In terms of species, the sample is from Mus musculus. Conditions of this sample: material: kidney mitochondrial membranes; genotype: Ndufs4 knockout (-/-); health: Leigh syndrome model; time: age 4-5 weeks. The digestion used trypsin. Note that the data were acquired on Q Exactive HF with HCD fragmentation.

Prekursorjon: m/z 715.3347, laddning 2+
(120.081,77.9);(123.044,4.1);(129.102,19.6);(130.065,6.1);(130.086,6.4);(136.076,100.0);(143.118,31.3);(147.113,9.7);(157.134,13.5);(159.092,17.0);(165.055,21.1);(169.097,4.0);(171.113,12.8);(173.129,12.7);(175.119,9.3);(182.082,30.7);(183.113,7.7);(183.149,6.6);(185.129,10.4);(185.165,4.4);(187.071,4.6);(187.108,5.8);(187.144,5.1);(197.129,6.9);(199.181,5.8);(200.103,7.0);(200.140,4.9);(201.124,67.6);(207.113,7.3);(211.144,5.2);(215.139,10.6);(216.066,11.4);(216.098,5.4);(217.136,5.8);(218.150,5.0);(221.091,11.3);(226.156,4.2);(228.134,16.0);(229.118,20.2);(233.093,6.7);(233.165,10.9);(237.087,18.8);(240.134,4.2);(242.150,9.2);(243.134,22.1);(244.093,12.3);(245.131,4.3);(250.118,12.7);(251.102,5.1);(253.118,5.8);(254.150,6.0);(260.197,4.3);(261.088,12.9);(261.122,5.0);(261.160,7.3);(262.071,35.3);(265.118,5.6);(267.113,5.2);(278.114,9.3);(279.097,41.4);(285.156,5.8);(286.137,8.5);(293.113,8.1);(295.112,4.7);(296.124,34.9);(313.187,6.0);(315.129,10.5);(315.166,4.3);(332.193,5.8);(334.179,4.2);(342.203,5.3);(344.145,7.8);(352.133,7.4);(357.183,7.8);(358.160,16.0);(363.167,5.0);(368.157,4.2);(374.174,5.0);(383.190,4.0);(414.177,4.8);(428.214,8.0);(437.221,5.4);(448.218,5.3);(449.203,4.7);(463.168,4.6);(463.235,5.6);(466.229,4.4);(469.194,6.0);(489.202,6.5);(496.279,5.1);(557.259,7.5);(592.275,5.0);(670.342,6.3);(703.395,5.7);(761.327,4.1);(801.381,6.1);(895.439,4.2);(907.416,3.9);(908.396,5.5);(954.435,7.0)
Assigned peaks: y1+ = 182.082, y2+ = 296.124, y4+ = 466.229, b2+ = 185.129, b3+ = 313.187, b4+ = 428.214, b6+ = 670.342, b7+ = 801.381, y2-H2O+ = 278.114, y2-NH3+ = 279.097, y4-H2O+ = 448.218, y4-NH3+ = 449.203, a2+ = 157.134, internal-GIN = 285.156, internal-AQD = 315.129, internal-YGI = 334.179, internal-MYG = 352.133, internal-DLE = 358.160, internal-LEM = 374.174, internal-DLEM = 489.202, imm(Y) = 136.076
Peptide call: IAQDLEMYGINY
Confidence: 0.99
Modified residues: none
Chemical formula: C64H96N14O21S
Precursor mass error: -3.3 ppm
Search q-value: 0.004
Protein's organism: Mus musculus
Observed mass: 1428.655 Da
Termini: one end was not made by the enzyme
Residues whose order the peaks leave open: I1-A2, L5-E6, G9-I10